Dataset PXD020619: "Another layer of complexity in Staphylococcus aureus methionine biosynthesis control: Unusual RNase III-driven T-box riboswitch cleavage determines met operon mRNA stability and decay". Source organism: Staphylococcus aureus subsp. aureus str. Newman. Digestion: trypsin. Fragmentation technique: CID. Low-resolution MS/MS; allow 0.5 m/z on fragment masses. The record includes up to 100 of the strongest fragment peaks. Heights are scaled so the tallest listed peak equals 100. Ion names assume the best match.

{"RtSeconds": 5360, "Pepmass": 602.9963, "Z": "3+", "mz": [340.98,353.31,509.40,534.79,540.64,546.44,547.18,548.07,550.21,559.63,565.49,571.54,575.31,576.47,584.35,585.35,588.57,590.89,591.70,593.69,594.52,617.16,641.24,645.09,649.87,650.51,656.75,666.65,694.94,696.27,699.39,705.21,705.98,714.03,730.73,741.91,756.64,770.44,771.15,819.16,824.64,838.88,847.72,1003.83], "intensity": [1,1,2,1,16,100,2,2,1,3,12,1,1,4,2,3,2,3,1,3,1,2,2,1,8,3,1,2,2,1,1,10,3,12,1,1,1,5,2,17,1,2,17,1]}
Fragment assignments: 819.16 (y15^2+); 847.72 (y16^2+); 540.64 (y15-18^3+ or y15-17^3+); 565.49 (y16^3+); 714.03 (y13^2+); 705.21 (y13-18^2+ or y13-17^2+); 649.87 (y12^2+); 770.44 (y14^2+); 576.47 (y11^2+)
Match: LGPLQFGHSNGQVFLGK(+8) (confidence 99%)
Modified residues: a heavy SILAC label on K17 | Molecular formula: C77[13C]6H127N21[15N]2O22 | Monoisotopic mass: 1805.9668 Da | Matched intensity: 39% | Cleavages seen: 6 of 16 | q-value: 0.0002 | Source protein: ATP-dependent zinc metalloprotease FtsH (ftsH, A0A0H3KEJ6) | Location: 524-540 | Species: Staphylococcus aureus